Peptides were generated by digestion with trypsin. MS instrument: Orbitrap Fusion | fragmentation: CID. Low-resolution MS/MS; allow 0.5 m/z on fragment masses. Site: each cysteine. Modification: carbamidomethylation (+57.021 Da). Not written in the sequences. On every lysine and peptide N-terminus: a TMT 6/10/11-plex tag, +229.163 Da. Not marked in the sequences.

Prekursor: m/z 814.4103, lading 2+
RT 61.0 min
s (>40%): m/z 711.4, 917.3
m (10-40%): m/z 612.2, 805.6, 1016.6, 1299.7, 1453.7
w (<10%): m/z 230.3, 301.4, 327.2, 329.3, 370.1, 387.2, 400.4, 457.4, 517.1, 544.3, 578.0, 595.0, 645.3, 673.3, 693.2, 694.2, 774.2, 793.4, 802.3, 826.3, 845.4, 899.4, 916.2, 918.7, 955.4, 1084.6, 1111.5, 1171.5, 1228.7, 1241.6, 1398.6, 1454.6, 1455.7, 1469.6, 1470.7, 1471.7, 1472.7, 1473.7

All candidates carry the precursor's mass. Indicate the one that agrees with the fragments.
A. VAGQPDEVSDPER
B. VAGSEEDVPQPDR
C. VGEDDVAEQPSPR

VAGSEEDVPQPDR, option B. b and y ions matched: 7 for A, 19 for B and 3 for C.

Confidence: 0.99
Annotated peaks: 301.4 = a1, 329.3 = b1, 370.1 = y3-17, 387.2 = y3, 400.4 = b2, 457.4 = b3, 544.3 = b4, 612.2 = y5, 673.3 = b5, 693.2 = y6-18, 711.4 = y6, 802.3 = b6, 805.6 = p-18^2+, 826.3 = y7, 899.4 = b7-18, 917.3 = b7, 955.4 = y8, 1016.6 = b8, 1084.6 = y9, 1171.5 = y10, 1228.7 = y11, 1241.6 = b10, 1299.7 = y12, 1453.7 = b12, 1454.6 = b12 13C